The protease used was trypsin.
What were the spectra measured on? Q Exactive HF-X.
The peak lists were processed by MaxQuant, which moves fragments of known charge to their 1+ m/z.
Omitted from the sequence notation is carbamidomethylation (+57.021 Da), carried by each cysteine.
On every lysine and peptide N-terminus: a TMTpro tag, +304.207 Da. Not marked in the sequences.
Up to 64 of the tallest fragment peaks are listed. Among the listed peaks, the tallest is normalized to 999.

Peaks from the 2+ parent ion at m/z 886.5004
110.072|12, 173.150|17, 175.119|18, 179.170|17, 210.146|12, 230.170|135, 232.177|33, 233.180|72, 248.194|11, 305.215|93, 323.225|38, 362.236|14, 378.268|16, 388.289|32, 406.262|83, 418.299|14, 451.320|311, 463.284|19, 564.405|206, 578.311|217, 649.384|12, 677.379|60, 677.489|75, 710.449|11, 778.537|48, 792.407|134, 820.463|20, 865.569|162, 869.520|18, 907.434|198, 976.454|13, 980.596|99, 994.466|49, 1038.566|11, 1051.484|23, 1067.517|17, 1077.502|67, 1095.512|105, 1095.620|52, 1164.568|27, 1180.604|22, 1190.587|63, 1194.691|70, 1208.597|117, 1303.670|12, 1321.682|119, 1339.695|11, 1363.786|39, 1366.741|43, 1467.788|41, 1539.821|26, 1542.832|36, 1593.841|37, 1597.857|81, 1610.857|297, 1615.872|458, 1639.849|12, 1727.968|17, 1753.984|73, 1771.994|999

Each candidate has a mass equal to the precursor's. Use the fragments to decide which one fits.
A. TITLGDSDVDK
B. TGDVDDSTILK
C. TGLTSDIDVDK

The answer is B, TGDVDDSTILK. Matched b and y ions stand at 4 for A, 19 for B and 5 for C.

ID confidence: 99%
Explained peaks: whole tag at 305.22 | a1 at 378.27 | b1 at 406.26 | y1 at 451.32 | b2 at 463.28 | y2 at 564.41 | b3 at 578.31 | a4 at 649.38 | b4 at 677.38 | y3 at 677.49 | y4 at 778.54 | b5 at 792.41 | y5 at 865.57 | b6 at 907.43 | b7-H2O at 976.45 | y6 at 980.60 | b7 at 994.47 | a8 at 1067.52 | b8-H2O at 1077.50 | b8 at 1095.51 | y7 at 1095.62 | a9 at 1180.60 | b9-H2O at 1190.59 | y8 at 1194.69 | b9 at 1208.60 | b10-H2O at 1303.67 | b10 at 1321.68 | y10 at 1366.74 | prec at 1771.99